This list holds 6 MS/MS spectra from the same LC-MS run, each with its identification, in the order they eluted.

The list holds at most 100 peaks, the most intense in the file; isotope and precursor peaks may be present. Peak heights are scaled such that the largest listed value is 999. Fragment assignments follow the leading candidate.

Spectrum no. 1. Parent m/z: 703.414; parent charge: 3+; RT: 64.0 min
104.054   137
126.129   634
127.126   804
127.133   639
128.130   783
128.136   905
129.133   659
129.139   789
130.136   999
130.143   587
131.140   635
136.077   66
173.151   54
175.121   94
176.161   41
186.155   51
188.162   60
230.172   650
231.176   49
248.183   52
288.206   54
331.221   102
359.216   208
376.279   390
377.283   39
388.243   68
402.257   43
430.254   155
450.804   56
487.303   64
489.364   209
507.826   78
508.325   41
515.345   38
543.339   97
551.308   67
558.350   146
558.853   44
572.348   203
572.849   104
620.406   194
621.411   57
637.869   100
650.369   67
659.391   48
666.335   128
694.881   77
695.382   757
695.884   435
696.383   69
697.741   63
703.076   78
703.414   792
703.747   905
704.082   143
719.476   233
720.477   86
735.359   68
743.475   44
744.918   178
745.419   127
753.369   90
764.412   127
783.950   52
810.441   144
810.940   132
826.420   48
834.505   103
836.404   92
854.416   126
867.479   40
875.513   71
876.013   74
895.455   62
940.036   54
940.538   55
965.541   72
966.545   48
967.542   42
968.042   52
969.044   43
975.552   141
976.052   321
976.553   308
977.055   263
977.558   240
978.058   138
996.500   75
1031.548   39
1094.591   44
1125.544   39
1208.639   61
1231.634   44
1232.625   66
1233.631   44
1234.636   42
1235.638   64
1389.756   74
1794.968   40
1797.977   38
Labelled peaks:
* 376.279 = y1 +K(tmt)
* 489.364 = y2 +I
* 620.406 = y3 +M
* 719.476 = y4 +V
* 834.505 = y5 +D
* 965.541 = y6 +M
* 1094.591 = y7 +E
* 1208.639 = y8 +N
* 875.513 = y11(2+) +ALK(tmt)
* 359.216 = b1 +(tmt)-E
* 430.254 = b2 +A
* 543.339 = b3 +L
* 450.804 = b4(2+) +K(tmt)
* 507.826 = b5(2+) +N
* 572.348 = b6(2+) +E
* 637.869 = b7(2+) +M
* 1389.756 = b8 +D
* 695.382 = b8(2+)
* 744.918 = b9(2+) +V
* 810.441 = b10(2+) +M
* 331.221 = a1
* 402.257 = a2
* 515.345 = a3
* 697.741 = precursor-17(3+)
* 703.414 = precursor(3+)
* 104.054 = immonium M
* 230.172 = whole tag
* 126.129 = reporter ion
* 127.126 = reporter ion
* 127.133 = reporter ion
* 128.130 = reporter ion
* 128.136 = reporter ion
* 129.133 = reporter ion
* 129.139 = reporter ion
* 130.136 = reporter ion
* 130.143 = reporter ion
* 131.140 = reporter ion
* 231.176 = whole tag isotope
* 377.283 = y1 isotope
* 508.325 = b5(2+) isotope
* 572.849 = b6(2+) isotope
* 621.411 = y3 isotope
* 695.884 = b8(2+) isotope
* 696.383 = b8(2+) 2nd isotope
* 703.747 = precursor(3+) isotope
* 704.082 = precursor(3+) 2nd isotope
* 720.477 = y4 isotope
* 745.419 = b9(2+) isotope
* 810.940 = b10(2+) isotope
* 876.013 = y11(2+) isotope
* 966.545 = y6 isotope
* 967.542 = y6 2nd isotope
Candidate: (tmt)-EALK(tmt)NEMDVMIK(tmt) [very high]
Modifications: a TMT 6/10/11-plex tag on the N-terminus, a TMT 6/10/11-plex tag on K4 and a TMT 6/10/11-plex tag on K12
Formula: C84[13C]12H165N18[15N]3O26S2
Calculated mass: 2107.1990 Da
Matched intensity: 79%
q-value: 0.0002
Observed mass: 2107.220 Da
Apparently also in the isolation window: (tmt)-SAYDSTMETMNYAQIR, 3+, precursor 704.01. Ions: y1 175.121, y2 288.206, b2 388.243, y4 487.303, b3 551.308, y5 650.369, b4 666.335, b5 753.369, y6 764.412, b6 854.416, y7 895.455, y8 996.500, y9 1125.544

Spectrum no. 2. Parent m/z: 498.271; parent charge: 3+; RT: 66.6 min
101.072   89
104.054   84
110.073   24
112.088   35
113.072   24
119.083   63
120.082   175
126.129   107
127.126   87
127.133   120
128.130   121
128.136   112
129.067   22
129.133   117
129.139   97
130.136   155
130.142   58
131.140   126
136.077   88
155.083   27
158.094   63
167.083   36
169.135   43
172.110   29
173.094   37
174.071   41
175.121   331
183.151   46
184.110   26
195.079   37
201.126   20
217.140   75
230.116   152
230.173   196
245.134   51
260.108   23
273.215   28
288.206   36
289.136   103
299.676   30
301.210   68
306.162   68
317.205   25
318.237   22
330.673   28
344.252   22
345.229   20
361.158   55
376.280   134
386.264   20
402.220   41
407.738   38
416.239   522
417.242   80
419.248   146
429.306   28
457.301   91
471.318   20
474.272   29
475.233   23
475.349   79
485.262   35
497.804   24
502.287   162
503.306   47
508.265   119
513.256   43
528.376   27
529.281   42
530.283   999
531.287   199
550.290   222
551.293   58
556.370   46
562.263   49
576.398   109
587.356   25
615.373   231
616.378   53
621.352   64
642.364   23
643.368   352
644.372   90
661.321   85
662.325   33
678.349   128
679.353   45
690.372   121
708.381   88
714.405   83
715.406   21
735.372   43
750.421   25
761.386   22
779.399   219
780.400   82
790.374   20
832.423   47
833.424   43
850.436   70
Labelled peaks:
* 175.121 = y1 +R
* 306.162 = y2 +M
* 419.248 = y3 +L
* 550.290 = y4 +M
* 678.349 = y5 +Q
* 779.399 = y6 +T
* 850.436 = y7 +A
* 301.210 = b1 +(tmt)-A
* 416.239 = b2 +D
* 530.283 = b3 +N
* 643.368 = b4 +L
* 714.405 = b5 +A
* 158.094 = y1-17
* 289.136 = y2-17
* 402.220 = y3-17
* 661.321 = y5-17
* 761.386 = y6-18
* 832.423 = y7-18
* 513.256 = b3-17
* 273.215 = a1
* 502.287 = a3
* 615.373 = a4
* 155.083 = internal AT-18
* 173.094 = internal AT
* 217.140 = internal ML-28
* 230.116 = internal TQ
* 245.134 = internal ML
* 260.108 = internal QM
* 361.158 = internal TQM
* 101.072 = immonium Q
* 104.054 = immonium M
* 112.088 = immonium R-17
* 230.173 = whole tag
* 126.129 = reporter ion
* 127.126 = reporter ion
* 127.133 = reporter ion
* 128.130 = reporter ion
* 128.136 = reporter ion
* 129.133 = reporter ion
* 129.139 = reporter ion
* 130.136 = reporter ion
* 130.142 = reporter ion
* 131.140 = reporter ion
* 417.242 = b2 isotope
* 531.287 = b3 isotope
* 551.293 = y4 isotope
* 616.378 = a4 isotope
* 644.372 = b4 isotope
* 662.325 = y5-17 isotope
* 679.353 = y5 isotope
* 715.406 = b5 isotope
* 780.400 = y6 isotope
* 833.424 = y7-18 isotope
Candidate: (tmt)-ADNLATQMLMR [very high]
Modifications: a TMT 6/10/11-plex tag on the N-terminus
Formula: C59[13C]4H110N17[15N]O19S2
Calculated mass: 1491.7741 Da
Matched intensity: 75%
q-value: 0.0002
Observed mass: 1491.791 Da

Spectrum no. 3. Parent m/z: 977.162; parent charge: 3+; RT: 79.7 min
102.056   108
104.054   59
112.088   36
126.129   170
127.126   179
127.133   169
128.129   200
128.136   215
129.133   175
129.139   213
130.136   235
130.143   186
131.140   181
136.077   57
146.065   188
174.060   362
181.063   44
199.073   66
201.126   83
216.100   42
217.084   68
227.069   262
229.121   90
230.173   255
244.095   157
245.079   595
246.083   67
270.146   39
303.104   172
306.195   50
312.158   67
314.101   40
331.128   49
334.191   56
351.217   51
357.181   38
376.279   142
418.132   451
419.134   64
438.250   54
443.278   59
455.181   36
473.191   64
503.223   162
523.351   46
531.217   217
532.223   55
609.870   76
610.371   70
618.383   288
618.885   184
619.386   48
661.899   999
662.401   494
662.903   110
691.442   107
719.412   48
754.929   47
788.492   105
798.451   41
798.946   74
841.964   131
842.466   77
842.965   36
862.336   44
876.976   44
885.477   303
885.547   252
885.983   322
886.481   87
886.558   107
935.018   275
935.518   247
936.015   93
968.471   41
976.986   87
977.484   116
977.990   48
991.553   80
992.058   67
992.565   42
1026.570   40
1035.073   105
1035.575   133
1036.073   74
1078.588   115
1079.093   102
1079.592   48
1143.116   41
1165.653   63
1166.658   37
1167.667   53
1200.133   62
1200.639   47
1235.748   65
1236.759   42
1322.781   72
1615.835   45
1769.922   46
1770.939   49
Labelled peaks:
* 376.279 = y1 +K(tmt)
* 523.351 = y2 +F
* 691.442 = y4 +PA
* 788.492 = y5 +P
* 885.547 = y6 +P
* 443.278 = y6(2+)
* 1235.748 = y9 +PPR
* 618.383 = y9(2+)
* 1322.781 = y10 +S
* 661.899 = y10(2+)
* 719.412 = y11(2+) +D
* 754.929 = y12(2+) +A
* 798.451 = y13(2+) +S
* 841.964 = y14(2+) +S
* 885.477 = y15(2+) +S
* 935.018 = y16(2+) +V
* 991.553 = y17(2+) +L
* 1035.073 = y18(2+) +S
* 1078.588 = y19(2+) +S
* 1200.133 = y21(2+) +DQ
* 174.060 = b1 +(ac)-M
* 303.104 = b2 +E
* 418.132 = b3 +D
* 531.217 = b4 +I
* 609.870 = y9-17(2+)
* 876.976 = y15-17(2+)
* 1026.570 = y18-17(2+)
* 146.065 = a1
* 503.223 = a4
* 201.126 = internal SL
* 216.100 = internal QS
* 217.084 = internal ED-28
* 227.069 = internal ED-18
* 229.121 = internal DI
* 244.095 = internal DQ
* 245.079 = internal ED
* 331.128 = internal DQS
* 351.217 = internal PPR
* 357.181 = internal IDQ
* 438.250 = internal SPPR
* 473.191 = internal EDID
* 102.056 = immonium E
* 104.054 = immonium M
* 112.088 = immonium R-17
* 230.173 = whole tag
* 126.129 = reporter ion
* 127.126 = reporter ion
* 127.133 = reporter ion
* 128.129 = reporter ion
* 128.136 = reporter ion
* 129.133 = reporter ion
* 129.139 = reporter ion
* 130.136 = reporter ion
* 130.143 = reporter ion
* 131.140 = reporter ion
* 246.083 = internal ED isotope
* 419.134 = b3 isotope
* 532.223 = b4 isotope
* 610.371 = y9-17(2+) isotope
* 618.885 = y9(2+) isotope
* 619.386 = y9(2+) 2nd isotope
* 662.401 = y10(2+) isotope
* 662.903 = y10(2+) 2nd isotope
* 798.946 = y13(2+) isotope
* 842.466 = y14(2+) isotope
* 842.965 = y14(2+) 2nd isotope
* 885.983 = y15(2+) isotope
* 886.481 = y15(2+) 2nd isotope
* 886.558 = y6 isotope
* 935.518 = y16(2+) isotope
* 936.015 = y16(2+) 2nd isotope
* 992.058 = y17(2+) isotope
* 992.565 = y17(2+) 2nd isotope
* 1035.575 = y18(2+) isotope
* 1036.073 = y18(2+) 2nd isotope
* 1079.093 = y19(2+) isotope
* 1079.592 = y19(2+) 2nd isotope
* 1200.639 = y21(2+) isotope
* 1236.759 = y9 isotope
Candidate: (ac)-MEDIDQSSLVSSSADSPPRPPPAFK(tmt) [very high]
Modifications: acetylation on the N-terminus and a TMT 6/10/11-plex tag on K25
Formula: C124[13C]4H202N31[15N]O44S
Calculated mass: 2928.4378 Da
Matched intensity: 91%
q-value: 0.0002
Observed mass: 2928.464 Da

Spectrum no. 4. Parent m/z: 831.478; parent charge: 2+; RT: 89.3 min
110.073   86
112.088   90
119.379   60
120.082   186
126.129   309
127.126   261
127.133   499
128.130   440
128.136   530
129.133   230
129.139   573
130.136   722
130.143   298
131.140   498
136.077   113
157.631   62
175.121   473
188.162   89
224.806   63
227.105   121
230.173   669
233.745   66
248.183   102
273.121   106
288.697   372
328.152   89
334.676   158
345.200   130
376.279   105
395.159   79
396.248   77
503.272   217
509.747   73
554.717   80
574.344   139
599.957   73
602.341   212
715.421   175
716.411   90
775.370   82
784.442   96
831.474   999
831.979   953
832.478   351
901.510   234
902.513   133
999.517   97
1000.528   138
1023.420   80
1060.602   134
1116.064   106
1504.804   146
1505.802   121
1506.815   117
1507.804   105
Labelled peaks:
* 175.121 = y1 +R
* 1060.602 = y10
* 345.200 = b1 +(tmt)-D
* 503.272 = b3 +TG
* 602.341 = b4 +V
* 715.421 = b5 +I
* 901.510 = b7 +SV
* 273.121 = y2-17
* 784.442 = b6-18
* 574.344 = a4
* 831.474 = precursor(2+)
* 112.088 = immonium R-17
* 230.173 = whole tag
* 126.129 = reporter ion
* 127.126 = reporter ion
* 127.133 = reporter ion
* 128.130 = reporter ion
* 128.136 = reporter ion
* 129.133 = reporter ion
* 129.139 = reporter ion
* 130.136 = reporter ion
* 130.143 = reporter ion
* 131.140 = reporter ion
* 831.979 = precursor(2+) isotope
* 832.478 = precursor(2+) 2nd isotope
* 902.513 = b7 isotope
Candidate: (tmt)-DTGVISVLTSGLDR [high]
Modifications: a TMT 6/10/11-plex tag on the N-terminus
Formula: C68[13C]4H125N18[15N]O25
Calculated mass: 1660.9199 Da
Matched intensity: 75%
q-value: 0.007
Observed mass: 1660.941 Da

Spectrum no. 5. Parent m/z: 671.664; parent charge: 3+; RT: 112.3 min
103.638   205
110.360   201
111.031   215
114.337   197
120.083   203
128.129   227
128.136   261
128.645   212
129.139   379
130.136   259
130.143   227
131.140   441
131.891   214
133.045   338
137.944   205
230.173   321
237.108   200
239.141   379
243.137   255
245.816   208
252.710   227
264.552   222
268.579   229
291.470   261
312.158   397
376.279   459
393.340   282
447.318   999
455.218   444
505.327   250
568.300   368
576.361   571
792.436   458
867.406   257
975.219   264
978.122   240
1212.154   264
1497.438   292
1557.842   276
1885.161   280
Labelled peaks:
* 376.279 = y1 +K(tmt)
* 447.318 = y2 +A
* 576.361 = y3 +E
* 792.436 = y5 +SE
* 239.141 = b2-18
* 455.218 = b4-18
* 568.300 = b5-18
* 133.045 = immonium C(cam)
* 128.129 = reporter ion
* 128.136 = reporter ion
* 129.139 = reporter ion
* 130.136 = reporter ion
* 130.143 = reporter ion
* 131.140 = reporter ion
Candidate: (ac)-TLESIMAC(cam)C(cam)LSEEAK(tmt) [high]
Modifications: acetylation on the N-terminus, carbamidomethylation on C8, carbamidomethylation on C9 and a TMT 6/10/11-plex tag on K15
Formula: C80[13C]4H142N19[15N]O30S3
Calculated mass: 2011.9467 Da
Matched intensity: 48%
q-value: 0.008
Observed mass: 2011.970 Da

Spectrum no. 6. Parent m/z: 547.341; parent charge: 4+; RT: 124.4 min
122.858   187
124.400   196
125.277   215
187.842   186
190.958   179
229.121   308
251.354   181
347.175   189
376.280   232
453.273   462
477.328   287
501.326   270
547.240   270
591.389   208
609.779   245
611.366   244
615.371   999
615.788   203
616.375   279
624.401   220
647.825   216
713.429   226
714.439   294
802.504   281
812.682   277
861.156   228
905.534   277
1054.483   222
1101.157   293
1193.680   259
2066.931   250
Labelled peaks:
* 376.280 = y1 +K(tmt)
* 477.328 = y2 +T
* 624.401 = y3 +F
* 905.534 = y6 +PPS
* 453.273 = y6(2+)
* 501.326 = b3 +(tmt)-ASI
* 615.371 = b4 +N
* 714.439 = b5 +V
* 616.375 = b4 isotope
Candidate: (tmt)-ASINVLDLIIPPSFTK(tmt) [high]
Modifications: a TMT 6/10/11-plex tag on the N-terminus and a TMT 6/10/11-plex tag on K16
Formula: C97[13C]8H174N20[15N]2O27
Calculated mass: 2185.3128 Da
Matched intensity: 40%
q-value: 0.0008
Observed mass: 2185.335 Da

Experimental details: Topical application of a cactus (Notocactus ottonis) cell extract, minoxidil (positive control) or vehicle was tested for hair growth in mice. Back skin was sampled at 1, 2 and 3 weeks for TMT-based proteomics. Recorded for this sample: organism: Mus musculus; material: skin; treatment: vehicle (propylene glycol, ethanol, water); time: 1 week; fraction: 4. The proteins had been digested by trypsin. The mass spectrometer used was Q Exactive, with HCD as the fragmentation method.